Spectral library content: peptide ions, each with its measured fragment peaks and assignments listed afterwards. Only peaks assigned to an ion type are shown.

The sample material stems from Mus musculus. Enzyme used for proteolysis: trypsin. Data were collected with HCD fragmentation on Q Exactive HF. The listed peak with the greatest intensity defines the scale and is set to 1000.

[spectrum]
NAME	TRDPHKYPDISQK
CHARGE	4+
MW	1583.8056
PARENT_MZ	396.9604
mz, Height, ion
110.072, 392, imm H
129.103, 993, y1-H2O
130.087, 333, y1-NH3
136.076, 300, imm Y
147.113, 389, y1
241.130, 256, b2-NH3
258.145, 189, y2-NH3
258.157, 130, b2
362.204, 219, y3
363.215, 88, int PHK
373.183, 1000, b3
475.288, 107, y4
504.246, 51, int KYPD
526.278, 73, int PHKY
590.314, 59, y5
607.295, 83, b5
687.369, 87, y6
Match probability: 0.99

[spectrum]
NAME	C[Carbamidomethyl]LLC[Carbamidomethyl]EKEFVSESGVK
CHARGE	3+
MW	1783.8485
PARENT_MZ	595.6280
mz, Height, ion
120.081, 461, imm F
129.103, 677, y1-H2O
130.087, 234, y1-NH3
133.043, 298, a1
147.113, 317, y1
246.127, 1000, a2
274.122, 257, b2
390.235, 188, y4
405.213, 62, int KEF
519.278, 62, y5
606.309, 234, y6
705.377, 136, y7
852.447, 96, y8
Match probability: 0.99

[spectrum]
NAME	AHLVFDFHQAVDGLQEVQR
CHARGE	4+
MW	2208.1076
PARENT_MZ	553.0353
mz, Height, ion
110.072, 450, imm H
120.081, 919, imm F
175.119, 465, y1
181.109, 157, a2
209.104, 1000, b2
286.151, 234, y2-NH3
303.178, 206, y2
321.172, 101, y5-H2O^2+
322.188, 557, b3
402.246, 445, y3
421.256, 127, b4
513.279, 88, y4-H2O
531.289, 602, y4
548.273, 175, b9^2+
583.791, 136, b10^2+
642.320, 314, y5-NH3
659.348, 375, y5
Match probability: 0.99

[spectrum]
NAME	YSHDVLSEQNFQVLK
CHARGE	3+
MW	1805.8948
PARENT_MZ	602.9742
mz, Height, ion
110.072, 608, imm H
120.081, 734, imm F
129.103, 1000, y1-H2O
130.087, 607, y1-NH3
136.076, 644, imm Y
147.113, 798, y1
242.186, 183, y2-H2O
260.197, 993, y2
340.125, 285, int SHD
359.266, 248, y3
375.203, 169, int FQV
390.177, 308, int QNF
503.189, 759, b4
634.393, 205, y5
715.341, 267, b6
748.435, 324, y6
784.362, 222, b7-H2O
859.470, 193, y7-NH3
Match probability: 0.99

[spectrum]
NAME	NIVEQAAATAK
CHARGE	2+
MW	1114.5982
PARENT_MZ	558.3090
mz, Height, ion
129.103, 641, y1-H2O
130.087, 268, y1-NH3
147.113, 371, y1
200.140, 1000, a2
201.124, 133, y2-NH3
228.135, 191, b2
319.198, 134, y3
390.235, 147, y4
461.273, 91, y5
532.310, 114, y6
789.414, 106, y8
888.480, 182, y9
Match probability: 0.99

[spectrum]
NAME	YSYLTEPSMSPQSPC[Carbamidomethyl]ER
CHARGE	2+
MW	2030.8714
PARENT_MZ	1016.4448
mz, Height, ion
136.076, 719, imm Y
175.119, 72, y1
185.092, 52, int PS
197.129, 75, int LT-H2O
203.103, 28, int TE-CO
213.087, 32, int TE-H2O
215.139, 28, int LT
223.108, 95, a2
231.098, 38, int TE
233.092, 43, b2-H2O
249.160, 54, int YL-CO
251.103, 156, b2
277.155, 37, int YL
316.131, 26, int PSM
326.172, 28, int LTE-H2O
344.181, 35, int LTE
364.187, 47, int SYL
396.156, 260, b3-H2O
414.167, 76, b3
465.236, 35, int SYLT
544.219, 36, y4-NH3
561.246, 115, y4
628.304, 31, b5
648.277, 93, y5
856.363, 39, y7-NH3
873.390, 317, y7
960.421, 206, y8
1091.466, 34, y9
1178.493, 42, y10
1257.534, 39, y11-H2O
1258.521, 41, y11-NH3
1275.547, 1000, y11
1386.576, 31, y12-H2O
1404.584, 83, y12
1505.628, 111, y13
Match probability: 0.99